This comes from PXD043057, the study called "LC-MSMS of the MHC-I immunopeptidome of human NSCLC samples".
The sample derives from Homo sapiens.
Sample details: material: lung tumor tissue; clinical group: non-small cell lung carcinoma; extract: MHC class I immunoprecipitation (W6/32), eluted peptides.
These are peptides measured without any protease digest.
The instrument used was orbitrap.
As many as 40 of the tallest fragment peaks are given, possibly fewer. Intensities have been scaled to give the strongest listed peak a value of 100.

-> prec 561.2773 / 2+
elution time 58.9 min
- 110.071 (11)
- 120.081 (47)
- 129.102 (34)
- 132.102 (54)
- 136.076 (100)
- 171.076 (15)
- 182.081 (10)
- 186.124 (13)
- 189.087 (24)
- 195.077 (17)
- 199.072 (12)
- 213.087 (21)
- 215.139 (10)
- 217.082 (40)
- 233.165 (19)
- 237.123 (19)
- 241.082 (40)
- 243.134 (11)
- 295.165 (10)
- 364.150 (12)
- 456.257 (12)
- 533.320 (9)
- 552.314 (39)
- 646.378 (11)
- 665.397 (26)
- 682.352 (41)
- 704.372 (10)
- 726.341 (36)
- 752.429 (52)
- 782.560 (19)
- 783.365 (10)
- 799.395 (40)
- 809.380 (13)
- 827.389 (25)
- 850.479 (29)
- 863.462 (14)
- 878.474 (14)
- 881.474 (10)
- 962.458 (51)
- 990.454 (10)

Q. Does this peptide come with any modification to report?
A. Yes; cyclisation to pyroglutamate on the N-terminus.

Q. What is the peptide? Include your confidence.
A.
#1 (pyro)-QEESLRTYL, 99%

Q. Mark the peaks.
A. y1 132.102; immonium Y 136.076; ES-CO internal 189.087; ES-H2O internal 199.072; a2 213.087; ES internal 217.082; b2 241.082; y2 295.165; y4 552.314; y5 665.397; b6 726.341; y6 752.429; a7 799.395; b7-H2O 809.380; b7 827.389; y7-H2O 863.462; y7 881.474; a8 962.458; b8 990.454

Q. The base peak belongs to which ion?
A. Identity of m/z 136.076: immonium Y - the immonium ion of tyrosine.